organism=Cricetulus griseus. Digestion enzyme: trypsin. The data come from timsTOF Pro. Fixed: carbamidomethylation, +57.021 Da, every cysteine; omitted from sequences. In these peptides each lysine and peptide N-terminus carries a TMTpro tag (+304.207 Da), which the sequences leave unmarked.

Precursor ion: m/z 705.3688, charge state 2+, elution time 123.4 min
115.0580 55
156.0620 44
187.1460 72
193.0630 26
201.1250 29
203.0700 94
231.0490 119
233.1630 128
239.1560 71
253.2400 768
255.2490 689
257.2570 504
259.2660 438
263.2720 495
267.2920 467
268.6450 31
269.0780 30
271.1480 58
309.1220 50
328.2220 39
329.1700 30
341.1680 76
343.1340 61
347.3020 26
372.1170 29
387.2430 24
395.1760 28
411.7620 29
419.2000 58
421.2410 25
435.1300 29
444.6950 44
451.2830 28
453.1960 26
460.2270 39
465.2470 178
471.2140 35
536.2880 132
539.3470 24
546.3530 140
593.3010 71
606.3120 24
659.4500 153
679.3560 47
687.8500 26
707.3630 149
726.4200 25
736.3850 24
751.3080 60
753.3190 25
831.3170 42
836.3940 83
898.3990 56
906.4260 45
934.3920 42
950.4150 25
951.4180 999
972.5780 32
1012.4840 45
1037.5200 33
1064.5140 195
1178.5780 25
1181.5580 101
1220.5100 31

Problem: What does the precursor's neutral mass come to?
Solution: M = (m/z − 1.00728) × 2 = 1408.723 Da.

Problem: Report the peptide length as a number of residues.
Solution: A total of 10 residues.

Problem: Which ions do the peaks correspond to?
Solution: 465.25 is b1 +C | 536.29 is b2 +A | 593.30 is b3 +G | 836.39 is b5 +NE | 951.42 is b6 +D | 1064.51 is b7 +I | 328.22 is y3-H2O | 934.39 is b6-NH3

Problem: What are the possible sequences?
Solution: CAGNEDIITL, very high, 98%

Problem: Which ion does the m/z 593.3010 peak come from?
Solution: You are looking at b3 at m/z 593.3010, which corresponds to the first 3 residues (CAG), charge 1+.

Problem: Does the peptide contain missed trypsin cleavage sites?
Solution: Missed cleavages: none.

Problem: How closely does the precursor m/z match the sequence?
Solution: m/z (calc) = 705.3669; error = +2.7 ppm.

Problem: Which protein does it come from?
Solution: Proliferating cell nuclear antigen (PCNA, P57761), residues 81 to 90.